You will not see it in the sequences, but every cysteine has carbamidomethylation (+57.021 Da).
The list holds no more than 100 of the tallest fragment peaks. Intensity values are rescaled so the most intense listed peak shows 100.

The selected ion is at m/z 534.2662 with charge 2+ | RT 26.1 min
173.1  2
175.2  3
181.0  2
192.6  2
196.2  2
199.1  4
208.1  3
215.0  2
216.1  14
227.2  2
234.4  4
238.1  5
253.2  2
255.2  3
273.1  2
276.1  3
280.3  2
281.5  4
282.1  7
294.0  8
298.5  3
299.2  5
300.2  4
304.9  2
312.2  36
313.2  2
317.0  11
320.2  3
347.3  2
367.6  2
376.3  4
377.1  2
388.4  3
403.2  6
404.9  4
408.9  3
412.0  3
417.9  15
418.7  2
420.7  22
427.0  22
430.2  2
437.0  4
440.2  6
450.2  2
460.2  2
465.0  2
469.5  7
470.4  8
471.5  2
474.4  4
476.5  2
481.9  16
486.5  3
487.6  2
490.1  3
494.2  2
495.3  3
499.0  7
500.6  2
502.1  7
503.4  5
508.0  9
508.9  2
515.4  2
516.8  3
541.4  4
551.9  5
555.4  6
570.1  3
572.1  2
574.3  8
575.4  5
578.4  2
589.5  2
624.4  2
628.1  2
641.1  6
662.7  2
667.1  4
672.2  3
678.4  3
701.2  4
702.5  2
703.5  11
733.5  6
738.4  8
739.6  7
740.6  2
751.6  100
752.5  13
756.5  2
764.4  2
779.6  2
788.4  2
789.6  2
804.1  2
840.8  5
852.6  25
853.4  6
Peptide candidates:
- SQTPVQDHR (99%)
Elemental formula: C43H70N16O16 | Error: +2.1 ppm | Matched intensity: 47% | Cleavages seen: 4 of 8 | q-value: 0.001 | Protein match: Microtubule associated protein 1B (MAP1B, A0A3Q1MTY6) | Position in protein: 1626-1634 | Taxon: Bos taurus | Stretches of unproven order: S1-Q2, P4-D7
Marked peaks:
175.2  y1
312.2  y2
751.6  y6
852.6  y7
216.1  b2
317.0  b3
756.5  b7
733.5  y6-H2O
417.9  y7-H2O²⁺
481.9  y8-H2O²⁺
199.1  b2-NH3
299.2  b3-H2O
495.3  b5-H2O
738.4  b7-H2O
427.0  y7²⁺ or y3
752.5  y6 13C

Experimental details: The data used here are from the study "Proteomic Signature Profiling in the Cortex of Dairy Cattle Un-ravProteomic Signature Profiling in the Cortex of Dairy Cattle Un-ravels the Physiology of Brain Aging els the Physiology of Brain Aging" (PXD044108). organism=Bos taurus. Conditions of this sample: material: brain cortex; health: healthy; treatment: aged (16-24 years). Enzymatic digestion was performed using trypsin. Recorded with CID fragmentation (instrument: LTQ Orbitrap). Expect fragment mass errors of up to 0.5 m/z.